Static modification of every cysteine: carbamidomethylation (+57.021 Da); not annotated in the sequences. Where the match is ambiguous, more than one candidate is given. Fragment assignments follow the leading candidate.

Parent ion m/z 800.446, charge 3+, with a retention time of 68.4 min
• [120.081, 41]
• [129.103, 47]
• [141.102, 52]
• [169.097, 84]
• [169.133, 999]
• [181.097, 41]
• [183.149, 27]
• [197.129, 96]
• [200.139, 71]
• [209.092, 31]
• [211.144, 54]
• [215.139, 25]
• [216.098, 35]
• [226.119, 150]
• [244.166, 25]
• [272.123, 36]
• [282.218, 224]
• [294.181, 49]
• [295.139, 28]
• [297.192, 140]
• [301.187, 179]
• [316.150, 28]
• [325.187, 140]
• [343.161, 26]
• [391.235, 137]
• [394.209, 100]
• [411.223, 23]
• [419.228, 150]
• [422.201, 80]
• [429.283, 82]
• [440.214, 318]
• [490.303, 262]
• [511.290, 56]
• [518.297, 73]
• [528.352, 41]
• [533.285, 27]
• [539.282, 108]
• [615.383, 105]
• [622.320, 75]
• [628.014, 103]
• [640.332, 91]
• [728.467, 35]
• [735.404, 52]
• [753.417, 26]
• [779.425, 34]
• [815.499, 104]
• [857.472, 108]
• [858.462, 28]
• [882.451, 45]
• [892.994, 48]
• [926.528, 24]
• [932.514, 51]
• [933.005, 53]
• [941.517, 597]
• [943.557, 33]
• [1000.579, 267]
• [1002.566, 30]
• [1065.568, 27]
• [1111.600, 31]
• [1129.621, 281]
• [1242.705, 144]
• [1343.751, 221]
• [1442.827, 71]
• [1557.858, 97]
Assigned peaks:
169.133,int(PV-CO)
941.517,y_19++
440.214,int(PAGVD)
1129.621,y_11
1000.579,y_10
490.303,a_5
1343.751,y_13
301.187,y_3
226.119,int(PAG)
419.228,b_4
1242.705,y_12
325.187,int(VPAG)
391.235,a_4
539.282,int(PAGVDV)
857.472,y_17++
615.383,y_6
815.499,y_8
1557.858,y_15
197.129,int(PV)
169.097,int(PA)
429.283,y_4
518.297,b_5
1442.827,y_14
211.144,int(PI)
933.005,y_19-NH3++
141.102,int(PA-CO)
932.514,y_19-H2O++
294.181,a_3
892.994,y_18++
129.103,y_1-H2O
181.097,a_2
528.352,y_5
272.123,int(GVD)
728.467,y_7
216.098,int(QS)
779.425,y_15++
943.557,y_9
209.092,b_2
316.150,int(DVT)
183.149,int(PI-CO)
343.161,int(AGVD)
244.166,y_2
215.139,int(TI)
926.528,y_9-NH3
Call: [-17.0265]-QPIPVPAGVDVTIEGQSISVKGPK [99%]
Share of listed intensity explained: 81%; Cleavages seen: 19 of 23; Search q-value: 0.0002; From protein: Large ribosomal subunit protein uL6 (rplF, P9WH81); Position in protein: 7-30; Organism: Mycobacterium tuberculosis; Precursor neutral mass: 2398.316 Da; Residues the ladder does not order: Q1-P2, I3-P4, G8-V9, P23-K24

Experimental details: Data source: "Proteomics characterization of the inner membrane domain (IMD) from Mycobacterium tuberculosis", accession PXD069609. The material is from Mycobacterium tuberculosis TBR27. Membrane fractions pelleted, SDS-PAGE short run, in-gel trypsin digestion; nanoLC on C18 column, 150 min gradient, Q Exactive DDA, HCD. The peptides result from digestion with trypsin. The spectra were recorded on Q Exactive.